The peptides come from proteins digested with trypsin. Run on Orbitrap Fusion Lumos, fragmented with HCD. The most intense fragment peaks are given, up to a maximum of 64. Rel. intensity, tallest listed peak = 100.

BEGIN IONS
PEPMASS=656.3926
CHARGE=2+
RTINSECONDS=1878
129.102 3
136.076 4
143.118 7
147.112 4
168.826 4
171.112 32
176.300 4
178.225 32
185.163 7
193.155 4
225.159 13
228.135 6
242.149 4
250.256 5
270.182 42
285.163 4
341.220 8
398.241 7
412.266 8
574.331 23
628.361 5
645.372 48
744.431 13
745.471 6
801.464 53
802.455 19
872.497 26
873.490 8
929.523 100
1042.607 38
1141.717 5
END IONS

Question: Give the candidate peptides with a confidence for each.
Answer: VAVLGAGVAGATVAR - firm, 99%

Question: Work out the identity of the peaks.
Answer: y11 at 929.52 | y9 at 801.46 | y7 at 645.37 | b3 at 270.18 | y12 at 1042.61 | b2 at 171.11 | y10 at 872.50 | y6 at 574.33 | y8 at 744.43 | internal AVLG at 341.22 | a2 at 143.12 | internal AGV at 228.14 | internal LGA at 242.15

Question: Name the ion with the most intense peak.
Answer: That's y11 at m/z 929.523, in other words the last 11 residues (GAGVAGATVAR), charge 1+.